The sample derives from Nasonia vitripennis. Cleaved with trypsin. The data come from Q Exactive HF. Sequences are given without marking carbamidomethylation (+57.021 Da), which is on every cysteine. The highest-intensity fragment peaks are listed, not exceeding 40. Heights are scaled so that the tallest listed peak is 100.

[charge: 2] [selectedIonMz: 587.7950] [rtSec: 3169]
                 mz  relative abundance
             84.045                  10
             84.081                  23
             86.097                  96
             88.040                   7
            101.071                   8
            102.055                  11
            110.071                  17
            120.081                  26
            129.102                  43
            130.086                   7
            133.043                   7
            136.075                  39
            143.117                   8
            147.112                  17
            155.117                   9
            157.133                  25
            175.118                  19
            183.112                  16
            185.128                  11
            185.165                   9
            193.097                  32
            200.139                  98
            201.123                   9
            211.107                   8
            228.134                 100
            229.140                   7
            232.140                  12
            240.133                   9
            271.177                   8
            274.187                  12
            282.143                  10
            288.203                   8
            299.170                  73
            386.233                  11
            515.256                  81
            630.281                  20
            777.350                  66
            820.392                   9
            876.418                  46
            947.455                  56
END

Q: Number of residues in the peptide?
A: It has 11 residues.

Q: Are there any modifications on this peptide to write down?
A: Nope.

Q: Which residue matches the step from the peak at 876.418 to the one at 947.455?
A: The observed gap, 71.037, agrees with the residue mass of alanine (A), 71.037.

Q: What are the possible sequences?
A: NLAVFDGPEGR
P(correct): 99%

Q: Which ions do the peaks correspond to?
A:
228.134: b2
200.139: a2
86.097: imm. L/I
515.256: y5
299.170: b3
777.350: y7
947.455: y9
876.418: y8
120.081: imm. F
157.133: internal-LA-CO
630.281: y6
175.118: y1
232.140: y2
102.055: imm. E
185.128: internal-LA
282.143: b3-NH3
84.045: imm. E-H2O
271.177: a3
211.107: b2-NH3
88.040: imm. D

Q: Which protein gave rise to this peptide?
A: Electron transfer flavoprotein-ubiquinone oxidoreductase (100119918, A0A7M7G514), residues 538 to 548.

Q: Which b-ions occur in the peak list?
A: b2 and b3.

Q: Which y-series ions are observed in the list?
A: y1, y2, y5, y6, y7, y8 and y9.

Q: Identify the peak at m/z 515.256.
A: For m/z 515.256, the assignment is y5: the last 5 residues (GPEGR), charge 1+.